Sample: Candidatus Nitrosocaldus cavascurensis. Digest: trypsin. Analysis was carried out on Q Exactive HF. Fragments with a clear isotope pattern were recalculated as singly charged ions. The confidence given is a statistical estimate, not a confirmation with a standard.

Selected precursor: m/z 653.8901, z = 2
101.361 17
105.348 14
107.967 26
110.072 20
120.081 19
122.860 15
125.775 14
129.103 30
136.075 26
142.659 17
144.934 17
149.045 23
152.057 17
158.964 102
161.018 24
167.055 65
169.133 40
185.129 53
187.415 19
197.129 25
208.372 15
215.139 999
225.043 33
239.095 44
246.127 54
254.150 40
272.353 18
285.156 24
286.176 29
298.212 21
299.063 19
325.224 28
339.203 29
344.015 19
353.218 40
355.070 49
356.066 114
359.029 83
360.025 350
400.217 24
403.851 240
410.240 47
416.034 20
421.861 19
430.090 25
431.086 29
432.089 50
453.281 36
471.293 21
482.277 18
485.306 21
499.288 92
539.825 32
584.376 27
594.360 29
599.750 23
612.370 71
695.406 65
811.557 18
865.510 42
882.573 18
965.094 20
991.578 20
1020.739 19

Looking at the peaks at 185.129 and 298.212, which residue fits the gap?
Here the gap is 113.083, a match for leucine or isoleucine (L/I) with its residue mass of 113.084.

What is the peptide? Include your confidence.
LAITGGVPVGVGAPV
Assignment confidence: very strong, 99%

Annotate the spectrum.
b2 = 185.13 | y2-H2O = 197.13 | y2 = 215.14 | internal GVP = 254.15 | internal GVGA = 285.16 | y3 = 286.18 | b3 = 298.21 | internal GVPV = 353.22 | internal PVGVG = 410.24 | y6 = 499.29 | a7 = 584.38 | b7-H2O = 594.36 | b7 = 612.37 | y8 = 695.41 | b10 = 865.51

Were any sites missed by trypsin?
The peptide contains none.